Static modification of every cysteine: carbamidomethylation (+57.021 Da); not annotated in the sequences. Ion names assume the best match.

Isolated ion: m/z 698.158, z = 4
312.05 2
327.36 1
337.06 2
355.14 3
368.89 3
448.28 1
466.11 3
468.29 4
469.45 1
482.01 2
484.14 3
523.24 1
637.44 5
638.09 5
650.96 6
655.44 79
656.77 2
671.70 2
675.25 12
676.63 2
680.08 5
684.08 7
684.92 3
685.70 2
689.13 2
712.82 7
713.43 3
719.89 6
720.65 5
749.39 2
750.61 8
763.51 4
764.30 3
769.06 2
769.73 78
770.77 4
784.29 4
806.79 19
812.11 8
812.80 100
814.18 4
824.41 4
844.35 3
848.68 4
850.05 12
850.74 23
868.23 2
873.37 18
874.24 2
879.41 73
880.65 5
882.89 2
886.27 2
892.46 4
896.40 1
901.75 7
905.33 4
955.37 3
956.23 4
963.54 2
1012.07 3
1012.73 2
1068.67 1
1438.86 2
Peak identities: 812.80 y22^3+, 769.73 y21^3+, 879.41 y24^3+, 873.37 y24-18^3+, 675.25 y18^3+, 750.61 y20^3+, 719.89 y13^2+, 784.29 y14^2+, 468.29 y4, 848.68 y15^2+, 905.33 y16^2+, 824.41 y7, 355.14 b4, 1012.07 y18^2+, 484.14 b5, 963.54 b10-18, 1438.86 y13, 469.45 y4 isotope
Match: GPSLEGLILTLEKPGSFLLDLKPHSK
Confidence: 99%
Molecular formula: C129H213N31O37
Monoisotopic mass: 2788.5739 Da
Intensity explained: 55%
Bond coverage: 11 of 25
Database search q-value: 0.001
Protein match: Outer envelope pore protein 24, chloroplastic (OEP24, Q75IQ4)
Position in protein: 43-68
Order taken from the database: G1-P2, S3-L4, L9-T10, P14-L19, D20-K22, P23-K26

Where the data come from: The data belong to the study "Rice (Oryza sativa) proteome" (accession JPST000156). The sample originates from Oryza sativa. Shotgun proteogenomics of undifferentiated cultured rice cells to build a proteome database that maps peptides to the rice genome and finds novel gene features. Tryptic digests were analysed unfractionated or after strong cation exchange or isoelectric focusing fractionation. The sample: material: undifferentiated cultured cells; extract: tryptic digest; fraction: IEF fraction 5. The digest was prepared with trypsin. Mass spectrometer: LTQ Orbitrap. Fragment tolerance: 0.5 m/z.